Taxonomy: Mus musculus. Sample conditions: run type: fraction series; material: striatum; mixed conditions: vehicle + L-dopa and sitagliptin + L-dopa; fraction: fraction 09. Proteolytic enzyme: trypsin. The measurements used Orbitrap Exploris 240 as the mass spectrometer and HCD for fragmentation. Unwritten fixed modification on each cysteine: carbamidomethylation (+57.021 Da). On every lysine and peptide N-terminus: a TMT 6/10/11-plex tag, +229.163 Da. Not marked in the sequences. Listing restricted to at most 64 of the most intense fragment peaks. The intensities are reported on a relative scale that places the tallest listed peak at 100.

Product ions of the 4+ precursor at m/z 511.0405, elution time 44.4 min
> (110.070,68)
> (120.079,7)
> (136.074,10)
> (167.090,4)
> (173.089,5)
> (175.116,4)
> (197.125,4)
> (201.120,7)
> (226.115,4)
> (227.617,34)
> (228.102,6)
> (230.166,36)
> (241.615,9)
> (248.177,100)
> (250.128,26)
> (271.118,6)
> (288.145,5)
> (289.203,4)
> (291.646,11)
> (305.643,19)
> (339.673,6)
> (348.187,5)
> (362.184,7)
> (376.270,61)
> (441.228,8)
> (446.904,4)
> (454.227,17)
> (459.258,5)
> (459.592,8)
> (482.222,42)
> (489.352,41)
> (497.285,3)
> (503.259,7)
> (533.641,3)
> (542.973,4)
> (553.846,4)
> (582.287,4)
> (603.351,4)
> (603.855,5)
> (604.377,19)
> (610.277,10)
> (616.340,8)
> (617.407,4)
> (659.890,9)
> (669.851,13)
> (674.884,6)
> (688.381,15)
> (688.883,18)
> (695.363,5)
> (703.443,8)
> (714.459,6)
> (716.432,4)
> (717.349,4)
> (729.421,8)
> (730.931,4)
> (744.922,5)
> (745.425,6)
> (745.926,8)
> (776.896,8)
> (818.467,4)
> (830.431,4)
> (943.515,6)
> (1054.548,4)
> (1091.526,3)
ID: MRGHQLLSADVDIK, probability 0.90
Mods: only the fixed ones
Chemical formula: C83[13C]8H155N23[15N]2O25S
Monoisotopic mass: 2040.1556 Da
Mass error: -11.1 ppm
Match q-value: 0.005
Protein match: Vesicle-fusing ATPase (Nsf, P46460)
Observed mass: 2040.133 Da
Labelled peaks:
  376.270 y1
  489.352 y2
  604.377 y3
  703.443 y4
  818.467 y5
  669.851 b10++
  446.904 b10+++
  776.896 b12++
  110.070 immonium H
  230.166 cleaved tag